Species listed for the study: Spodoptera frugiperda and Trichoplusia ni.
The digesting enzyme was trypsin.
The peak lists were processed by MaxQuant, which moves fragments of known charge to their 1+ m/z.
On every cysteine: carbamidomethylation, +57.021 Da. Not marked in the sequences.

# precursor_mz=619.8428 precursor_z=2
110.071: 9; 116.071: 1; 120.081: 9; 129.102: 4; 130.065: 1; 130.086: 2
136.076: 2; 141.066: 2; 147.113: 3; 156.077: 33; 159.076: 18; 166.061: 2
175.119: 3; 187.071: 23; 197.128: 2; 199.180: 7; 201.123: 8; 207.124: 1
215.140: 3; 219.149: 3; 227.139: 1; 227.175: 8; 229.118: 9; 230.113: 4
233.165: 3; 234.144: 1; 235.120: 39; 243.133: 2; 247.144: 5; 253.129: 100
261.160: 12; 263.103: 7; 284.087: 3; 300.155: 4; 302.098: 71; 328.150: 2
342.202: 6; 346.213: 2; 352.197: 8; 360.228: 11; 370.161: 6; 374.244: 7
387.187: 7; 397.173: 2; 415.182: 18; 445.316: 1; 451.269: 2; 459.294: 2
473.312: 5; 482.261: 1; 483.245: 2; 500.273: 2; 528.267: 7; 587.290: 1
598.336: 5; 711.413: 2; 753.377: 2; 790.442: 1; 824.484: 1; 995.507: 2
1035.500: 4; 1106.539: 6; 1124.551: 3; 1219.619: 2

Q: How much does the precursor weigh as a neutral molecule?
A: The expression (m/z − 1.00728) × 2 evaluates to 1237.671 Da.

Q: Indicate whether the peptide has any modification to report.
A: No, none to report.

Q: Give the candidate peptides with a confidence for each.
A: DADLLIFVVPH
Certainty: very strong, 99%
Next best: none found

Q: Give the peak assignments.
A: y1 +H at 156.077, y2 +P at 253.129, y3 +V at 352.197, y4 +V at 451.269, y5 +F at 598.336, y6 +I at 711.413, b2 +DA at 187.071, b3 +D at 302.098, b4 +L at 415.182, b5 +L at 528.267, y2-H2O at 235.120, b3-H2O at 284.087, b4-H2O at 397.173, a2 at 159.076, a4 at 387.187, a5 at 500.273, internal-VP at 197.128, internal-LL-CO at 199.180, internal-DL-CO at 201.123, internal-FV-CO at 219.149, internal-LL at 227.175, internal-DL at 229.118, internal-IF-CO at 233.165, internal-FV at 247.144, internal-IF at 261.160, internal-ADL at 300.155, internal-DLL at 342.202, internal-FVV at 346.213, internal-IFV at 360.228, internal-LIF at 374.244, internal-IFVV at 459.294, internal-LIFV at 473.312, H immonium at 110.071, F immonium at 120.081

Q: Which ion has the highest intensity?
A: The peak at m/z 253.129 is y2: the last 2 residues (PH), charge 1+.